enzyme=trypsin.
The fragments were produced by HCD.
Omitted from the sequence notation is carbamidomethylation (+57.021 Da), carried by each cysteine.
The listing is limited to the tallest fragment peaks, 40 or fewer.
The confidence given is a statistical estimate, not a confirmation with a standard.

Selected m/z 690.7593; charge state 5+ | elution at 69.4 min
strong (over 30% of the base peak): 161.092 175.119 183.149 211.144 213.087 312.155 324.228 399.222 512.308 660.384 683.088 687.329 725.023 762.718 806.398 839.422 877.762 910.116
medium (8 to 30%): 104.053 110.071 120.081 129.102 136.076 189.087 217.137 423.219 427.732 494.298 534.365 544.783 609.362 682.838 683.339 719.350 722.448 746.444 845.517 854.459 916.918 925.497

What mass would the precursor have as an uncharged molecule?
It comes to 3448.760 Da, via (m/z − 1.00728) × 5.

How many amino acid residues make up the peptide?
Number of residues: 32.

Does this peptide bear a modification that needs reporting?
Negative.

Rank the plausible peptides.
TSPILPLPDVMLLARPATGCEEYAGHGQATKR (confidence 0.99)

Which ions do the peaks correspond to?
175.119 = y1, 660.384 = y6, 854.459 = y8, 427.732 = y8++, 925.497 = y9, 544.783 = y10++, 916.918 = y17++, 687.329 = y19+++, 725.023 = y20+++, 762.718 = y21+++, 806.398 = y22+++, 839.422 = y23+++, 877.762 = y24+++, 910.116 = y25+++, 189.087 = b2, 399.222 = b4, 512.308 = b5, 609.362 = b6, 722.448 = b7, 494.298 = b5-H2O, 161.092 = a2, 183.149 = internal PI-CO, 211.144 = internal PI, 213.087 = internal PD, 312.155 = internal PDV, 324.228 = internal PIL, 534.365 = internal PILPL, 104.053 = M immonium, 110.071 = H immonium, 136.076 = Y immonium